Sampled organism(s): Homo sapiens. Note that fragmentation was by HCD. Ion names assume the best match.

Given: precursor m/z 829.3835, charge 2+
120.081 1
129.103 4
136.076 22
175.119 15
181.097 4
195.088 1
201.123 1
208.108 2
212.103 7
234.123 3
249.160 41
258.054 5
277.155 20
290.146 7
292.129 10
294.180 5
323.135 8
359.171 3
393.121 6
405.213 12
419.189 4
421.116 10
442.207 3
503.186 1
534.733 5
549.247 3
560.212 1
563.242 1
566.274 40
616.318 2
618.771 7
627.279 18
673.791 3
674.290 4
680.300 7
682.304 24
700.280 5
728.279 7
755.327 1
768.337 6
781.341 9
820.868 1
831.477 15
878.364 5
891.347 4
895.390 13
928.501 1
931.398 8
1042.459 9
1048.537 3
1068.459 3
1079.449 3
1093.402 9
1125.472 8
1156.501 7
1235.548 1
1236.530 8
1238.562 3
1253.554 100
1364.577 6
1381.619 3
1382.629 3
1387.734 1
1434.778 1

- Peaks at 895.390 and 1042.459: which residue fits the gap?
  It works out to 147.069, which fits phenylalanine (F) (residue mass 147.068).

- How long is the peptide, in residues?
  A total of 13 residues.

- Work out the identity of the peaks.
  175.12 y(1)
290.15 y(2)
419.19 y(3)
680.30 y(5)
781.34 y(6)
895.39 y(7)
1042.46 y(8)
1156.50 y(9)
1253.55 y(10)
627.28 y(10)^2
1381.62 y(11)
277.16 b(2)
405.21 b(3)
878.36 y(7)-NH3
1235.55 y(10)-H2O
1236.53 y(10)-NH3
618.77 y(10)-NH3^2
1364.58 y(11)-NH3
682.30 y(11)-H2O^2
249.16 a(2)
820.87 precursor-NH3^2
212.10 int. PN
292.13 int. YQ
359.17 int. PNF
120.08 imm(F)
136.08 imm(Y)
1382.63 y(11) isotope

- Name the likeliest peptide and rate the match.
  {"LYQPNFNTNFEDR": 0.99}